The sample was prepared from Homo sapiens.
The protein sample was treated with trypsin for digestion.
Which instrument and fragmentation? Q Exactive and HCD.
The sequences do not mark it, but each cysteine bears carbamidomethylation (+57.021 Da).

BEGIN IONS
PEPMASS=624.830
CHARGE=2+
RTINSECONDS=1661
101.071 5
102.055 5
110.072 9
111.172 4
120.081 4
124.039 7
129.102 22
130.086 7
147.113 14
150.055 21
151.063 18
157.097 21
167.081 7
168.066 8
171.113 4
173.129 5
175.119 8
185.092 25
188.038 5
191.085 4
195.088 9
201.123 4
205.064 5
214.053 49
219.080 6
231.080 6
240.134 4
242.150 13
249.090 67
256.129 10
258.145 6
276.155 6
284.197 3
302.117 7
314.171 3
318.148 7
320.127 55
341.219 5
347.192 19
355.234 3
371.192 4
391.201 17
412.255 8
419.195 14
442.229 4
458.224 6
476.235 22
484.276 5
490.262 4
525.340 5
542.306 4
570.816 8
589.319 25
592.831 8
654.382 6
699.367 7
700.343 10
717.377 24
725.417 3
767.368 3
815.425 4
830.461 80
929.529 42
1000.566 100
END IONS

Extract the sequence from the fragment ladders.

Given a precursor m/z of 624.830 and a charge of 2+, the neutral mass equals 1247.645 Da.

For the y series, read from the C-terminus and start from water plus a proton (19.018):
y1 147.113: +128.095 = K
y2 276.155: +129.042 = E
y3 347.192: +71.037 = A
y4 476.235: +129.043 = E
y5 589.319: +113.084 = L/I
y6 717.377: +128.058 = Q
y7 830.461: +113.084 = L/I
y8 929.529: +99.068 = V
y9 1000.566: +71.037 = A
Last y ion to MH+: 248.09 = possibly M(+15.99) + T

b ions in order from the N-terminus, measured from a proton (1.007):
b2 249.090: +248.083 = possibly M(+15.99) + T
b3 320.127: +71.037 = A
b4 419.195: +99.068 = V

Partial sequence: <gap 248.083>AVLQLEAEK. L = Leu or Ile.

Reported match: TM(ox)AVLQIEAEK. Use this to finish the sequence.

The gap of 248.083 is TM(ox), calculated 248.083.
The whole peptide comes to 1247.643 Da, against 1247.645 measured.

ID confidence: 0.99
Peak annotations: y9+ (1000.566), y7+ (830.461), b2+ (249.090), b3+ (320.127), y8+ (929.529), b2-CH4SO+ (185.092), y5+ (589.319), y6+ (717.377), y4+ (476.235), y1-H2O+ (129.102), y3+ (347.192), a4+ (391.201), b4+ (419.195), y1+ (147.113), internal LQ (242.150), b3-CH4SO+ (256.129), internal AVLQ (412.255), precursor-CH4SO++ (592.831), b3-H2O+ (302.117), internal M(ox)AV (318.148), y1-NH3+ (130.086), y6-H2O+ (699.367), y2+ (276.155), y4-H2O+ (458.224), b2-H2O+ (231.080), y2-H2O+ (258.145), internal M(ox)A (219.080), immonium E (102.055), internal VLQ (341.219), immonium Q (101.071), internal LQIE (484.276), internal QIEA (442.229), internal AV (171.113), internal QIE (371.192), internal M(ox)A-CO (191.085), internal LQI (355.234), internal AVL (284.197), internal IEA (314.171)